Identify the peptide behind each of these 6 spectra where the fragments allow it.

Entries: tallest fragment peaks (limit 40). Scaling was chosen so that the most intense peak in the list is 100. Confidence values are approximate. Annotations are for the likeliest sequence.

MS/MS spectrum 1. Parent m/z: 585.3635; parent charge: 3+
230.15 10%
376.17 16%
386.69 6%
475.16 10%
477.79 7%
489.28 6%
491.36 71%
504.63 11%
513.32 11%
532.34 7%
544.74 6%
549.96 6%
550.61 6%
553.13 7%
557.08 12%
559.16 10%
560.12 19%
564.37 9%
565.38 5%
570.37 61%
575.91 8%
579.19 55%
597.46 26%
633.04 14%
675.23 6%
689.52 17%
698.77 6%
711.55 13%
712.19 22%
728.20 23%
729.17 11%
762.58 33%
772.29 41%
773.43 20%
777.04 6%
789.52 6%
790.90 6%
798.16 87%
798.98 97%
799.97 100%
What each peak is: b8++ 491.36; precursor-H2O+++ 579.19; y5 772.29; y9++ 597.46; b6 728.20; y12++ 712.19; y5 isotope 773.43; b4 560.12; b12++ 689.52; y1 376.17; y10++ 633.04; y7++ 513.32; y7-NH3++ or y7-H2O++ 504.63; b6 isotope 729.17; y2 475.16; y5++ 386.69; y4 675.23
Ranked matches:
* (tmt)-TGTAPAPRPTVVK(tmt) selected as M+1 (confident)
Formula: C73[13C]8H139N19[15N]2O21
Theoretical neutral mass: 1752.0663 Da

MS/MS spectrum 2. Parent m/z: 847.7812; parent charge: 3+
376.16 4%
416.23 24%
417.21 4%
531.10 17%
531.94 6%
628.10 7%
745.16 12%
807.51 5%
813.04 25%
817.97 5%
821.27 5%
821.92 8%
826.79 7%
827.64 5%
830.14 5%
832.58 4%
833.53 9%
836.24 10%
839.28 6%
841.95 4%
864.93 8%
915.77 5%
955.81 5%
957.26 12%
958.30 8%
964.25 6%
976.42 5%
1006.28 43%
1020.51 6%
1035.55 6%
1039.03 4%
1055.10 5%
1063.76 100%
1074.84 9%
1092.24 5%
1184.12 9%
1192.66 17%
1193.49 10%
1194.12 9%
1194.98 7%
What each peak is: y19++ or b18++ 1063.76; y18++ or b17++ 1006.28; y3 or b2 416.23; y4 or b3 531.10; b5 or b12++ 745.16; b7 or b16++ 957.26; b20++ 1184.12; b14-H2O++ 821.92; y5 628.10; y20++ 1092.24
Ranked matches:
* (tmt)-EGDTLVLTC(cam)AVTGNPRPN(deam)QIR (leaning)
* (tmt)-EGDTLVLTC(cam)AVTGNPRPNQ(deam)IR (doubtful)
* (tmt)-EGDTLVLTC(cam)AVTGN(deam)PRPNQIR (doubtful)
Same sequence; the site is what is uncertain.

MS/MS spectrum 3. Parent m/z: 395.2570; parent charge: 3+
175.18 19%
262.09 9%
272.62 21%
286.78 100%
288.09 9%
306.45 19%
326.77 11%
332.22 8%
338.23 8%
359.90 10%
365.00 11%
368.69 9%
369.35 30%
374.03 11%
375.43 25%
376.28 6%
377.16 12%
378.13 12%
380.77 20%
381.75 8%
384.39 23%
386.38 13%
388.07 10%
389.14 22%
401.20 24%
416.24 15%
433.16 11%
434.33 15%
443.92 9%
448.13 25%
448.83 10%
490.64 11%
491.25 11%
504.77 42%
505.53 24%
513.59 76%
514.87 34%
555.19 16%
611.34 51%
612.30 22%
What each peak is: b3++ 286.78; y5 611.34; b7++ 504.77; y3 401.20; y6++ 384.39; precursor-H2O+++ 389.14; y5 isotope 612.30; y1 175.18; y5++ 306.45; b2 416.24; y2 288.09
Ranked matches:
* (tmt)-GERPIIIR selected as M+1 (confident)
Formula: C50[13C]4H96N15[15N]O13
Theoretical neutral mass: 1181.7447 Da

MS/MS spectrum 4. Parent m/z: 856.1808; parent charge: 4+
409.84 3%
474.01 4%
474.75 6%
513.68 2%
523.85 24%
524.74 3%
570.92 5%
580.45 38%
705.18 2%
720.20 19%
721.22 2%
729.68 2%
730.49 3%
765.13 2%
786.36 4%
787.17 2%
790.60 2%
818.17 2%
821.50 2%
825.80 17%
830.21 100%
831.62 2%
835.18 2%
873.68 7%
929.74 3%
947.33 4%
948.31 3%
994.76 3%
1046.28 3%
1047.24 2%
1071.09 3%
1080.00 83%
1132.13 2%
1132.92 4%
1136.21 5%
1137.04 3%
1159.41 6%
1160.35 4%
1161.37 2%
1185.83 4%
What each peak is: b14++ 830.21; b19-H2O++ 1080.00; b9++ 580.45; b8++ 523.85; b9 1159.41; b7 947.33; b9 isotope 1160.35; b8 1046.28; b7 isotope 948.31; b17++ 994.76; b8 isotope 1047.24; b5 705.18
Ranked matches:
* (tmt)-AFADALEVIPMALSENSGMNPIQTM(cam)TEVR (doubtful)
* (tmt)-AFADALEVIPMALSENSGM(cam)NPIQTMTEVR (doubtful)
Same sequence; the site is what is uncertain.

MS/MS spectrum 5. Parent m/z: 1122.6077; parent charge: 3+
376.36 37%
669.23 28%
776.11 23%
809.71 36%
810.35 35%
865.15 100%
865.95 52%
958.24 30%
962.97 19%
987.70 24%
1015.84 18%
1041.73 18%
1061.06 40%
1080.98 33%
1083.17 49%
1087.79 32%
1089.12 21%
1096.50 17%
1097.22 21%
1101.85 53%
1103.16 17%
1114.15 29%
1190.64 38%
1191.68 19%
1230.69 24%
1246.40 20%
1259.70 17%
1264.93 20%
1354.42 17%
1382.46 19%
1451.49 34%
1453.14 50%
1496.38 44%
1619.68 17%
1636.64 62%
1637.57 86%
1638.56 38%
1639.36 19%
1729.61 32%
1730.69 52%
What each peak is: y14++ 865.15; b13 1636.64; b9 1190.64; y1 376.36; b13-H2O++ 809.71; y14 1729.61; y16++ 958.24; b10++ 669.23; y5 776.11; b18++ 1089.12; y10 1246.40; b9 isotope 1191.68; y21++ 1259.70; b13-NH3 1619.68
Ranked matches:
* (tmt)-GLYGINEDVFLSVPC(cam)ILGQN(deam)GISDVVK(tmt) (leaning)

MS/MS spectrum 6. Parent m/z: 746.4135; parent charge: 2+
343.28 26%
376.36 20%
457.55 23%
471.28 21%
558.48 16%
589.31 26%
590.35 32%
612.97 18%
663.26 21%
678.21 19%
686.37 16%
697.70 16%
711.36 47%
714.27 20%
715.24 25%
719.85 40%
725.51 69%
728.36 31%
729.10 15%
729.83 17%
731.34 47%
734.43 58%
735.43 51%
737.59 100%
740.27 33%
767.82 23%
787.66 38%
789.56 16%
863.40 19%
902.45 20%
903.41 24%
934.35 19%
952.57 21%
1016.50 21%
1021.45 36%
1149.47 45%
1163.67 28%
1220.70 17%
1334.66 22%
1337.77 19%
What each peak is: b1 343.28; y5 589.31; b2 471.28; b7 902.45; b3 558.48; b5 686.37
Ranked matches:
* (tmt)-LQSAGSELFGPR selected as M+1 (tentative)

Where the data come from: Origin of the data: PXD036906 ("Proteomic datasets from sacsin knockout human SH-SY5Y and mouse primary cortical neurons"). The sample comes from Mus musculus. Peptides were generated by digestion with trypsin. Peptides were fragmented with CID. Fragments were measured at unit resolution, so match them within 0.5 m/z.